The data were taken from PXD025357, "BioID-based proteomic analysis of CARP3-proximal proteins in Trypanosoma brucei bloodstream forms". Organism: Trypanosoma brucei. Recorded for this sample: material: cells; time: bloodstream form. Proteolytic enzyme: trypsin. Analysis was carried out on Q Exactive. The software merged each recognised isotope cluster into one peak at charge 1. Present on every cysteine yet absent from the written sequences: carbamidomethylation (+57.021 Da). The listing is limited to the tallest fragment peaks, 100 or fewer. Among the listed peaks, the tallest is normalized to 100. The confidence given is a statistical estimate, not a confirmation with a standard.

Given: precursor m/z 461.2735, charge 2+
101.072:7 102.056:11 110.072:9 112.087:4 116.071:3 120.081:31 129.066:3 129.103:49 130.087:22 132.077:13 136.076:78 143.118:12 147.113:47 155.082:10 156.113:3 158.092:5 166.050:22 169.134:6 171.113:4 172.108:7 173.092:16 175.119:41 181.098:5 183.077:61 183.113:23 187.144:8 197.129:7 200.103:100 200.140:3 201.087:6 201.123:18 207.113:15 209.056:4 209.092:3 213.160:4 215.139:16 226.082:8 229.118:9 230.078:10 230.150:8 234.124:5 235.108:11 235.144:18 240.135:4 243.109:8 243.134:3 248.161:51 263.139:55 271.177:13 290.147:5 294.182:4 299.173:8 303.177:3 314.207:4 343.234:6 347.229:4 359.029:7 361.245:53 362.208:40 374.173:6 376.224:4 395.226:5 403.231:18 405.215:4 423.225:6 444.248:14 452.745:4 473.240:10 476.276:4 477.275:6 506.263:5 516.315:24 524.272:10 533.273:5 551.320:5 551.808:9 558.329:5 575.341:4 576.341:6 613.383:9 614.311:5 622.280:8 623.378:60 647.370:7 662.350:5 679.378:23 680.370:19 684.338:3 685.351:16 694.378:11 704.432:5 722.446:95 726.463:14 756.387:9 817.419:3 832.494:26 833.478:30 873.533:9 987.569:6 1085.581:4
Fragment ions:
mz,ion
147.113,y1 +K
248.161,y2 +T
361.245,y3 +L
623.378,y5 +YV
722.446,y6 +V
200.103,b2 +AQ
299.173,b3 +V
129.103,y1-H2O
130.087,y1-NH3
230.150,y2-H2O
343.234,y3-H2O
704.432,y6-H2O
832.494,y7-H2O
833.478,y7-NH3
183.077,b2-NH3
172.108,a2
271.177,a3
187.144,int. LT-CO
197.129,int. LT-H2O
213.160,int. VL
215.139,int. LT
235.144,int. VY-CO
263.139,int. VY
314.207,int. VLT
362.208,int. VYV
376.224,int. YVL
477.275,int. YVLT
101.072,Q immonium
136.076,Y immonium
Putative peptide: AQVYVLTK, 0.95
Mods: none | Calculated monoisotopic mass: 920.5331 Da | Precursor error: -0.7 ppm | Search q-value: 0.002 | Source protein: Elongation factor TU, putative (Tb10.389.0070, Q388R1) | Observed mass: 920.532 Da | Residues whose order the peaks leave open: A1-Q2, Y4-V5